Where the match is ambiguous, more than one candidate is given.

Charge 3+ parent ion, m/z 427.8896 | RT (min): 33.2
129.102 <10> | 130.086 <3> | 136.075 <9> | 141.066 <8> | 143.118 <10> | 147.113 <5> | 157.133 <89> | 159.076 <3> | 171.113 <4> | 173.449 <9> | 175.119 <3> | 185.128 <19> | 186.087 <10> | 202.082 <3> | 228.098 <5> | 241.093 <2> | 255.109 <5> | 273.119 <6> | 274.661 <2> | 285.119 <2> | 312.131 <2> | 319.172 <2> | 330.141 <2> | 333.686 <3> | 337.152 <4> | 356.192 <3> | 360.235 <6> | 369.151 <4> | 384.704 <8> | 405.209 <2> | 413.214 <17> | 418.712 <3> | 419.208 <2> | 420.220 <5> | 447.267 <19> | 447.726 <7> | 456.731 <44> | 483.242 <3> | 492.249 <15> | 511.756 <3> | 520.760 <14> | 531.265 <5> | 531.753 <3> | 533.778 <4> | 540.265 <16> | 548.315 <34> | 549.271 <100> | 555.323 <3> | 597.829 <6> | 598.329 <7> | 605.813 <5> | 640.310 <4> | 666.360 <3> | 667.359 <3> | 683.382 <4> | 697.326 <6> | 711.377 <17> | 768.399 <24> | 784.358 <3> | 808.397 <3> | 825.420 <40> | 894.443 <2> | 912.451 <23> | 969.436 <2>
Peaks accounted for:
* 129.102 = y1-H2O
* 130.086 = y1-NH3
* 136.075 = Imm-Y
* 141.066 = AS-H2O internal
* 143.118 = LG-CO internal
* 147.113 = y1
* 157.133 = a2
* 159.076 = AS internal
* 171.113 = LG internal
* 185.128 = b2
* 186.087 = GGA internal
* 202.082 = SGG internal
* 273.119 = GGAS internal
* 274.661 = y5++
* 356.192 = y6++
* 360.235 = y3
* 384.704 = y7++
* 413.214 = y8++
* 447.267 = y4
* 447.726 = y9-H2O++
* 456.731 = y9++
* 483.242 = y10-H2O++
* 492.249 = y10++
* 511.756 = y11-H2O++
* 520.760 = y11++
* 540.265 = y12-H2O++
* 548.315 = y5
* 549.271 = y12++
* 605.813 = y13++
* 711.377 = y6
* 768.399 = y7
* 808.397 = y8-NH3
* 825.420 = y8
* 894.443 = y9-H2O
* 912.451 = y9
Proposed peptide: ALGGASGGYTSGRK (99%)
Elemental formula: C53H88N18O19
Theoretical neutral mass: 1280.6473 Da
Precursor mass error: -0.3 ppm
Matched intensity: 84%
Backbone bonds with an ion: 12 of 13
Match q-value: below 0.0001
Measured neutral mass: 1280.647 Da

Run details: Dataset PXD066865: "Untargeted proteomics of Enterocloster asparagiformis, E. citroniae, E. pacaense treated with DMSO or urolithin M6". Sample details: material: cell lysate; treatment: vehicle (DMSO); time: 4 h. Digest: trypsin. Data were collected on Orbitrap Fusion.